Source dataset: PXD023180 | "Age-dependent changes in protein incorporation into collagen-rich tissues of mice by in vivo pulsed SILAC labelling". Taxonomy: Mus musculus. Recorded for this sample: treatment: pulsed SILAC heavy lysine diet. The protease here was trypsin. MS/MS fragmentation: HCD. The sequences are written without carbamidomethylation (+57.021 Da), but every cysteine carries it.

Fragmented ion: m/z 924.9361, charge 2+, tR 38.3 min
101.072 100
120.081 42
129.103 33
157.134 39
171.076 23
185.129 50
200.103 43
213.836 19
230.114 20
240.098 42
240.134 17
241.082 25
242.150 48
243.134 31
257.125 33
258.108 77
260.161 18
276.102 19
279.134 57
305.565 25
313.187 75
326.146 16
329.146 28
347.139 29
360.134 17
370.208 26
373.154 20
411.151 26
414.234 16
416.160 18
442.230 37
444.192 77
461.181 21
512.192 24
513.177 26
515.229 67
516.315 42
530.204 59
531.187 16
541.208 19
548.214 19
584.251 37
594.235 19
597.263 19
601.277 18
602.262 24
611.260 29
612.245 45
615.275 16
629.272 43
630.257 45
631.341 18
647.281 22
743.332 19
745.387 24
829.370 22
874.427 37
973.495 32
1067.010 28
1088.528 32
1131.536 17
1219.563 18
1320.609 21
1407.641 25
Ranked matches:
- LAQESTMDVENDKQQL | 99%
Modified residues: none | Monoisotopic mass: 1847.8571 Da | Error: +0.3 ppm | Cleavages seen: 12 of 15 | From protein: Myosin-1 (Myh1, Q5SX40) | Termini: one end was not made by the enzyme | Order taken from the database: L1-A2, K13-Q14, Q15-L16
Identified fragments:
mz,ion
101.072,Imm-Q
157.134,a2
185.129,b2
242.150,y2-H2O
243.134,y2-NH3
260.161,y2
313.187,b3
329.146,internal AQE
370.208,y3-H2O
414.234,a4
442.230,b4
516.315,y4
601.277,y10-H2O(2+)
631.341,y5
743.332,b7-H2O
745.387,y6
874.427,y7
973.495,y8
1088.528,y9
1219.563,y10
1320.609,y11
1407.641,y12